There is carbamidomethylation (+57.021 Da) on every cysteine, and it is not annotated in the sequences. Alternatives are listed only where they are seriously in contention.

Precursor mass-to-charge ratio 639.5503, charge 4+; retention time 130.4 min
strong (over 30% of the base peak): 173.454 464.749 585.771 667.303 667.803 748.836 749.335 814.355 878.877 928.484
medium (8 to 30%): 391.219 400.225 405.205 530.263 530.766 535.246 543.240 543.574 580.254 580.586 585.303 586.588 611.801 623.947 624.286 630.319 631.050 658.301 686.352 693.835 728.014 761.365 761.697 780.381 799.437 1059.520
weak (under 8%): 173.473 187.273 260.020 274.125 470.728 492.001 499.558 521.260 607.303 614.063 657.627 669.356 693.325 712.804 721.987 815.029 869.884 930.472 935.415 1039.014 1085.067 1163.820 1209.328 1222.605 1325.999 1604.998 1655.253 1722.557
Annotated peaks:
405.205: y_6^2
470.728: y_7^2 +M
535.246: y_8^2 +E
585.771: y_9^2 +T
667.303: y_10^2 +Y
748.836: y_11^2 +Y
499.558: y_11^3
814.355: y_12^2 +M
543.240: y_12^3
878.877: y_13^2 +E
935.415: y_14^2 +L
623.947: y_14^3
657.627: y_15^3 +T
761.365: y_18^3 +TPL
274.125: b_2 +IC
585.303: b_5 +TPL
686.352: b_6 +T
799.437: b_7 +L
928.484: b_8 +E
1059.520: b_9 +M
1222.605: b_10 +Y
658.301: y_10-18^2
869.884: y_13-18^2
543.574: y_12^3 isotope
624.286: y_14^3 isotope
667.803: y_10^2 isotope
749.335: y_11^2 isotope
761.697: y_18^3 isotope
Call: ICTPLTLEMYYTEMDPERHR (99%)
Modifications: only the fixed ones; Chemical formula: C110H171N29O35S3; Calculated mass: 2554.1655 Da; Mass error: +2.6 ppm; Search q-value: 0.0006; Source protein: Neuron-specific vesicular protein calcyon (Caly, Q9DCA7); Species: Mus musculus; Precursor neutral mass: 2554.172 Da; Order not fixed by the main ion series: I1-C2, T3-L5, D15-R20

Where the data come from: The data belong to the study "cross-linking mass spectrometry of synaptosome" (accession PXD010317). This one is from Mus musculus. Sample conditions: run type: fraction series; strain: C57BL/6; material: cerebellum; extract: synaptosome fraction; treatment: DSSO cross-linking; fraction: SCX fraction 18. Proteins were cut into peptides with trypsin. The instrument was LTQ Orbitrap Elite, and the fragmentation method was CID.